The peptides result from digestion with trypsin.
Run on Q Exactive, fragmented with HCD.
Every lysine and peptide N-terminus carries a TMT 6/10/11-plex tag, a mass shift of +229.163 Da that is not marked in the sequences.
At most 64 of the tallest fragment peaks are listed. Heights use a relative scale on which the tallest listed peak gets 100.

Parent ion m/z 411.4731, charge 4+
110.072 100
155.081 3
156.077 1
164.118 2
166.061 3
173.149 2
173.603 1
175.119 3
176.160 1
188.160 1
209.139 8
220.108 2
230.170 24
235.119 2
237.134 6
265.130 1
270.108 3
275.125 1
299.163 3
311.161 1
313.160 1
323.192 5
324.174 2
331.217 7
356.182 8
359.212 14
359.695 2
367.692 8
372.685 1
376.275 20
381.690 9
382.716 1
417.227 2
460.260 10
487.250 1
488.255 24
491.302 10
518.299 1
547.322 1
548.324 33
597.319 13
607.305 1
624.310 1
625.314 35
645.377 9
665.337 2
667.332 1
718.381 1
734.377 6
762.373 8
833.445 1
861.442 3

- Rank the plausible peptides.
  EEHHVHPGDK
Estimated probability: 0.99
Alternatives: nothing close

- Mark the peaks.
    110.072 imm H
  155.081 internal PG
  209.139 internal HV-CO
  230.170 tag ion
  235.119 internal HP
  237.134 internal HV
  270.108 internal PGD
  275.125 internal HH
  313.160 b3²⁺
  323.192 y4²⁺
  331.217 a1
  359.212 b1
  372.685 b4-H2O²⁺
  376.275 y1
  381.690 b4²⁺
  382.716 y5-H2O²⁺
  460.260 a2
  488.255 b2
  491.302 y2
  548.324 y3
  597.319 a3
  607.305 b3-H2O
  625.314 b3
  645.377 y4
  734.377 a4
  762.373 b4
  833.445 a5
  861.442 b5